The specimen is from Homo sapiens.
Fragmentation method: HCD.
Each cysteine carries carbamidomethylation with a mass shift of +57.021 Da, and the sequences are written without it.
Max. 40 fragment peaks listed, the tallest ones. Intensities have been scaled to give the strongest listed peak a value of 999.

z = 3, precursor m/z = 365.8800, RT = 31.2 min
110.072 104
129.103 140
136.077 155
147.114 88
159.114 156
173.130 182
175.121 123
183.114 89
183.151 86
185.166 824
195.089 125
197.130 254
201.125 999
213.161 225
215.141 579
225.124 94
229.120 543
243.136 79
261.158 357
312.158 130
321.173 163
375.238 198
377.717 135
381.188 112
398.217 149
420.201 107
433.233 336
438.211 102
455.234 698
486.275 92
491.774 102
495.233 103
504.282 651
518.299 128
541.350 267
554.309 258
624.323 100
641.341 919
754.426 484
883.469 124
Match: IVELSVGHNK
Match confidence: confident, 99%
Alternatives: none
Modified residues: none | Calculated monoisotopic mass: 1094.6084 Da | Mass error: +8.9 ppm | Protein: Osteomodulin (OMD, Q99983)
Fragment matches: 201.125: internal-LS, 641.341: y6, 185.166: a2, 215.141: internal-EL-CO, 229.120: internal-VE, 754.426: y7, 261.158: y2, 433.233: y8-H2O++, 554.309: y5, 213.161: b2, 173.130: internal-LS-CO, 321.173: y6++, 398.217: y3, 129.103: y1-H2O, 377.717: y7++, 195.089: internal-GH, 883.469: y8, 381.188: y3-NH3, 110.072: H immonium, 491.774: y9++, 438.211: y4-NH3, 225.124: internal-EL-H2O, 183.114: internal-LS-H2O, 147.114: y1, 243.136: internal-EL